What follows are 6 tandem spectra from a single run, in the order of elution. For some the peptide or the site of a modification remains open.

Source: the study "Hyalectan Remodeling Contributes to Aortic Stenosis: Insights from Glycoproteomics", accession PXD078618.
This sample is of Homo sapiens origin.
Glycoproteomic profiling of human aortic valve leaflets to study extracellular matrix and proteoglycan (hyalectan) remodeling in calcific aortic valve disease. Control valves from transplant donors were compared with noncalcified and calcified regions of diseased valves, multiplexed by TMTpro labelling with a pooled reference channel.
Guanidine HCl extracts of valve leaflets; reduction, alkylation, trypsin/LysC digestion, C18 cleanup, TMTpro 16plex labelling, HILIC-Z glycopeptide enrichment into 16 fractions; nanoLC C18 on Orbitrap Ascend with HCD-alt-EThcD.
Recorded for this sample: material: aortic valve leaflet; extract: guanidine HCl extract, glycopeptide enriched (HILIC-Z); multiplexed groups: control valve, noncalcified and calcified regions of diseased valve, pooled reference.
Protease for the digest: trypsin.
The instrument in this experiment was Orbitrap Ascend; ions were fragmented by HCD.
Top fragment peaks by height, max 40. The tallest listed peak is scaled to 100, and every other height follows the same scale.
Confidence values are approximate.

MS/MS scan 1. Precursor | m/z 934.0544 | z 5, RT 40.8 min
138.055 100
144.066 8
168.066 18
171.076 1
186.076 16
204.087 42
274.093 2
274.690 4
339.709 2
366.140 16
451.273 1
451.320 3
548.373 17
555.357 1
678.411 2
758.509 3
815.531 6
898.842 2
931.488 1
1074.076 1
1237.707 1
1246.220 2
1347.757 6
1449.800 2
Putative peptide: [+304.2071]-LHINHNNLTESVGPLPK[+304.2071] plus an N-glycan near 2175 Da; its composition is open - probable, 90%
Explained peaks:
138.055  HexNAc fragment
144.066  HexNAc fragment
168.066  HexNAc-2H2O
186.076  HexNAc-H2O
204.087  HexNAc
274.690  y2++
366.140  HexHexNAc
451.273  b5-H2O++
451.320  y1+
548.373  y2+
555.357  b2+
758.509  y4+
815.531  y5+
898.842  Y1+++
1246.220  Y0++
1347.757  Y1++

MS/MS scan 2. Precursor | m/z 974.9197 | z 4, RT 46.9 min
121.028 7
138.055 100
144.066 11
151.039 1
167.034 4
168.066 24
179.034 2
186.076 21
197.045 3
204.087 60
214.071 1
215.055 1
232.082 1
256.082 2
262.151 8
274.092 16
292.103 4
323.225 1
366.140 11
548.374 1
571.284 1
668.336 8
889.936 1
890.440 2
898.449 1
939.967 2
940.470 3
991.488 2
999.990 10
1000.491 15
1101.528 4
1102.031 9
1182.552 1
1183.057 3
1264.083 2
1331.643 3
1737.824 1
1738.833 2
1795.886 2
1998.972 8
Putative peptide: [+304.2071]-FENQTGFPPPDSR, glycosylated (about 2101 Da of glycan, composition uncertain) - probable, 90%
Explained peaks:
138.055  HexNAc fragment
144.066  HexNAc fragment
168.066  HexNAc-2H2O
186.076  HexNAc-H2O
204.087  HexNAc
262.151  y2+
274.092  NeuAc-H2O
292.103  NeuAc
366.140  HexHexNAc
571.284  y5+
668.336  y6+
898.449  Y0++
999.990  Y1++
1000.491  Y1++ M+1
1101.528  y10+
1182.552  Y3++
1183.057  Y3++ M+1
1795.886  Y0+
1998.972  Y1+

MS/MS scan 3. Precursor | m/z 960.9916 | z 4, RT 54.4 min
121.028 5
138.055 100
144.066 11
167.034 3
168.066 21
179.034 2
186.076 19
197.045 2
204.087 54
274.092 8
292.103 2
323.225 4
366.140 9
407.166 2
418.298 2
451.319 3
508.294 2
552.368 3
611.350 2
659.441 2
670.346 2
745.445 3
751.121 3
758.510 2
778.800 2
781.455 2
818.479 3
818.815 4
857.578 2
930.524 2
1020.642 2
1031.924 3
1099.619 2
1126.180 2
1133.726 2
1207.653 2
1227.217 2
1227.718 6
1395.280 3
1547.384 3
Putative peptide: unknown

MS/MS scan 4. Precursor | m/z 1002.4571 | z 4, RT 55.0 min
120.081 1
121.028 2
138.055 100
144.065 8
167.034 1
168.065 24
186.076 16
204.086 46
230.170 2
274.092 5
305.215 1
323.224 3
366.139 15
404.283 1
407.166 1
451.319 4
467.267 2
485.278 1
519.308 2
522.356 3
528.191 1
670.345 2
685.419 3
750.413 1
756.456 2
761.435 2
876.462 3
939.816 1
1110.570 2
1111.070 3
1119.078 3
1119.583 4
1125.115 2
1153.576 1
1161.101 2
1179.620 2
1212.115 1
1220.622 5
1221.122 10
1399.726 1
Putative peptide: [+304.2071]-VDLEDFENNTAYAK[+304.2071], glycosylated (about 1769 Da of glycan, composition uncertain), taking the precursor as the M+1 isotope peak - probable, 90%
Explained peaks:
120.081  immonium F
138.055  HexNAc fragment
144.065  HexNAc fragment
168.065  HexNAc-2H2O
186.076  HexNAc-H2O
204.086  HexNAc
305.215  intact tag
366.139  HexHexNAc
404.283  b1+
451.319  y1+
519.308  b2+
522.356  y2+
528.191  Hex2HexNAc
685.419  y3+
756.456  y4+
761.435  b4+
876.462  b5+
1119.078  Y0++
1119.583  Y0++ M+1
1220.622  Y1++
1221.122  Y1++ M+1

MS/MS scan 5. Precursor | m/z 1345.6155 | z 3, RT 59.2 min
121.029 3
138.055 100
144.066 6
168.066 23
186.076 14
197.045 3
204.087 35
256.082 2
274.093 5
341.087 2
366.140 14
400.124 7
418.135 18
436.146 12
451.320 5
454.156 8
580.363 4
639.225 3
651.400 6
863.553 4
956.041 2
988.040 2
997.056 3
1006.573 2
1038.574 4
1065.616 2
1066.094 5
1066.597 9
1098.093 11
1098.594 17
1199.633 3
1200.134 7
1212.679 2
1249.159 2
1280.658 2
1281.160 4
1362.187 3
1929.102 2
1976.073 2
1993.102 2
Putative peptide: [+304.2071]-NM[+15.9949]TLFSDLVAEK[+304.2071] plus an N-glycan near 2043 Da; its composition is open - probable, 90%
Explained peaks:
138.055  HexNAc fragment
144.066  HexNAc fragment
168.066  HexNAc-2H2O
186.076  HexNAc-H2O
204.087  HexNAc
274.093  NeuAc-H2O
366.140  HexHexNAc
451.320  y1+
580.363  y2+
651.400  y3+
863.553  y5+
1065.616  y7+
1098.093  Y1++
1098.594  Y1++ M+1
1199.633  Y2++
1200.134  Y2++ M+1
1212.679  y8+
1280.658  Y3++
1281.160  Y3++ M+1

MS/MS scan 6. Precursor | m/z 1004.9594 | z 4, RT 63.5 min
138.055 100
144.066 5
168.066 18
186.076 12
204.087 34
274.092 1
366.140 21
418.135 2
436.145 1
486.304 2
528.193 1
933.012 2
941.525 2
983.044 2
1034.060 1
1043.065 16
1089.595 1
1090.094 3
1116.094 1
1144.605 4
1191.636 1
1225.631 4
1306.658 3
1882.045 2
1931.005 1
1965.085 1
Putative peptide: no peptide assigned